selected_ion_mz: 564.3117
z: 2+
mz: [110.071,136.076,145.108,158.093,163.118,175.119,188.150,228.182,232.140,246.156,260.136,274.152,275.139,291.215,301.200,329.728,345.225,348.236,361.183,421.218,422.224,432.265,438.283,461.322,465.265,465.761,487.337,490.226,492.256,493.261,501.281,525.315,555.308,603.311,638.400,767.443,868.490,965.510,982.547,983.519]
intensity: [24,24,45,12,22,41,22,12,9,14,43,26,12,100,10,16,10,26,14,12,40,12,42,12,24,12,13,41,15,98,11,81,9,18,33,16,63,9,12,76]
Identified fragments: 291.215 [y1], 438.283 [y2], 638.400 [y4], 767.443 [y5], 868.490 [y6], 260.136 [b1], 361.183 [b2], 490.226 [b3], 232.140 [a1], 555.308 [precursor-H2O(2+)], 145.108 [tag ion]
Top candidate: [iTRAQ4plex]-DTESLFK[iTRAQ4plex]
Match probability: 0.55
Next best: [iTRAQ4plex]-DTELSFK[iTRAQ4plex] (confidence 0.40)
Two adjacent residues could be the other way round.
Neutral mass: 1126.609 Da

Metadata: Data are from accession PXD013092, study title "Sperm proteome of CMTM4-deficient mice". The sample material stems from Mus musculus. Proteins were cut into peptides with trypsin. The mass spectrometer was Q Exactive.